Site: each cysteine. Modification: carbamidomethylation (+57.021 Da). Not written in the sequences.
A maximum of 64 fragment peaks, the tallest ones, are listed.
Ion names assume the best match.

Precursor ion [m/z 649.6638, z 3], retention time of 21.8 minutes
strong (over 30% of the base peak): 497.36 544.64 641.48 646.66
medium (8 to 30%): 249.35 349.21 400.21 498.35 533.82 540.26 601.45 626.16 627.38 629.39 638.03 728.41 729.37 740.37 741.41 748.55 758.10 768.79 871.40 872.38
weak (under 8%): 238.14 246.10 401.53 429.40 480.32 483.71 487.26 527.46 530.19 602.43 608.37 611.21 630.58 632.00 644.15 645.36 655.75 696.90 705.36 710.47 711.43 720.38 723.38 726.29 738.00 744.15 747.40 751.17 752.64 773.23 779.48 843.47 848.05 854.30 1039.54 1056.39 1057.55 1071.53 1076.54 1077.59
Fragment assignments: 246.10 = y2; 249.35 = y5(2+); 400.21 = y4; 497.36 = y5; 498.35 = y5 M+1; 601.45 = y11-H2O(2+) or a6; 608.37 = y6-H2O; 629.39 = b6; 630.58 = b6 M+1; 710.47 = b7-H2O; 711.43 = b7-NH3; 723.38 = y7-NH3; 728.41 = b7; 729.37 = b7 M+1; 740.37 = y7; 741.41 = y7 M+1; 871.40 = y8; 872.38 = y8 M+1; 1056.39 = y10; 1057.55 = y10 M+1; 1076.54 = b10; 1077.59 = b10 M+1
Proposed peptide: NSKVSLVYGQMNEPPGAR 99%
PTMs: none | Theoretical neutral mass: 1945.9680 Da | Intensity explained: 41% | Cleavages seen: 8 of 17 | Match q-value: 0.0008 | From protein: ATP synthase subunit beta, mitochondrial (atp-2, P46561) | Protein positions: 271-288 | Protein's organism: Caenorhabditis elegans | Neutral mass: 1945.970 Da | Residues whose order the peaks leave open: N1-L6, G9-Q10, N12-E13, P15-G16, A17-R18

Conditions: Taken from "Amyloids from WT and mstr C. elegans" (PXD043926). Sample origin: Caenorhabditis elegans. Sample conditions: strain: N2; genotype: wild type; material: whole worms; time: young adult; extract: amyloid enrichment (water-recovered, NaCl-precipitated insoluble fraction). The protein sample was treated with trypsin for digestion. Instrument and fragmentation method: Orbitrap Fusion Lumos, HCD. MS2 resolution: low (0.5 m/z tolerance).